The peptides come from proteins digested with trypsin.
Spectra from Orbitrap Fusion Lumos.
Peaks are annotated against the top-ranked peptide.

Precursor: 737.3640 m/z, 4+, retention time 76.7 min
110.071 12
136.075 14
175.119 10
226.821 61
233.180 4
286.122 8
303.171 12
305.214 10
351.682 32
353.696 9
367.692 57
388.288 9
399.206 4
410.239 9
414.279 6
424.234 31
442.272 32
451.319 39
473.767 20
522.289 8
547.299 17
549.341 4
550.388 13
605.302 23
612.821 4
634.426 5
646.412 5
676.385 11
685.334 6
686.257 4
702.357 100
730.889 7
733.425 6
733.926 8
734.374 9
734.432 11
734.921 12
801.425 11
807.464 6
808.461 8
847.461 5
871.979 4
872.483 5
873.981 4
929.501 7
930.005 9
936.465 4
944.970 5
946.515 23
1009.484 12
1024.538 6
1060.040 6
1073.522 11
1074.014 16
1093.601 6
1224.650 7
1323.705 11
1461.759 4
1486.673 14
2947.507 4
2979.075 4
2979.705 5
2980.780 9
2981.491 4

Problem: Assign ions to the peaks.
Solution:
175.119	y1 +R
605.302	y5
702.357	y6 +P
351.682	y6^2
801.425	y7 +V
1486.673	y13
442.272	b1 +[TMTpro]-H
303.171	b2^2 +Y
734.374	b3 +E
367.692	b3^2
847.461	b4 +I
424.234	b4^2
946.515	b5 +V
473.767	b5^2
1093.601	b6 +F
547.299	b6^2
1224.650	b7 +M
612.821	b7^2
1323.705	b8 +V
730.889	b9^2 +H
944.970	b13^2
1009.484	b14^2 +E
1073.522	b15^2 +Q
685.334	y6-NH3
414.279	a1
286.122	int. PGM
399.206	int. PGMI
686.257	int. PDQ[Deamidated]SEQ
110.071	imm. H
136.075	imm. Y
305.214	intact tag
1074.014	b15^2 iso1

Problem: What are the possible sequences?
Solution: [TMTpro]-HYEIVFMVHPDQ[Deamidated]SEQVPGMIER 90%